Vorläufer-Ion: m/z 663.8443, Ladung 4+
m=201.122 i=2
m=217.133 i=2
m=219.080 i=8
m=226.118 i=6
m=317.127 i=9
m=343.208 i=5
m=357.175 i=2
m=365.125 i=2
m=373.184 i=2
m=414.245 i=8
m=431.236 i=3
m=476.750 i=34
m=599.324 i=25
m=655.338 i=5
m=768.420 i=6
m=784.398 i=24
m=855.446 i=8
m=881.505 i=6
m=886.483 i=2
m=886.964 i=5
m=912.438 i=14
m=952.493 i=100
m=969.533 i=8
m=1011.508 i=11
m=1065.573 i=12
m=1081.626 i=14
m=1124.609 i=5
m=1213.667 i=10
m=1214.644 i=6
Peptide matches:
#1 AGIDAAGVEQVLFGC(cam)VLPAGQGQAPAR (80%)
#2 AGLDAAGVEQVLFGC(cam)VLPAGQGQAPAR (10%)
These differ only by I and L, which have the same mass.
Peak annotations for the first candidate: {"226.118": "int(PAG)", "317.127": "int(GC(cam)V)", "343.208": "y3", "357.175": "b4", "365.125": "int(FGC(cam))", "414.245": "y4", "476.750": "y10^2+", "599.324": "y6", "655.338": "b8", "855.446": "y9", "912.438": "b10", "952.493": "y10", "1011.508": "b11", "1065.573": "y11"}

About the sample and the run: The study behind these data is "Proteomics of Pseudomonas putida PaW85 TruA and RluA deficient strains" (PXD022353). In terms of species, the sample is from Pseudomonas putida KT2440. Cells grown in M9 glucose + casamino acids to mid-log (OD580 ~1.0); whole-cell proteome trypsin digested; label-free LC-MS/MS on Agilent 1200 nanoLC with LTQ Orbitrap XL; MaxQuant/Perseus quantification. The protease used was trypsin. The experiment used LTQ Orbitrap XL as its mass spectrometer.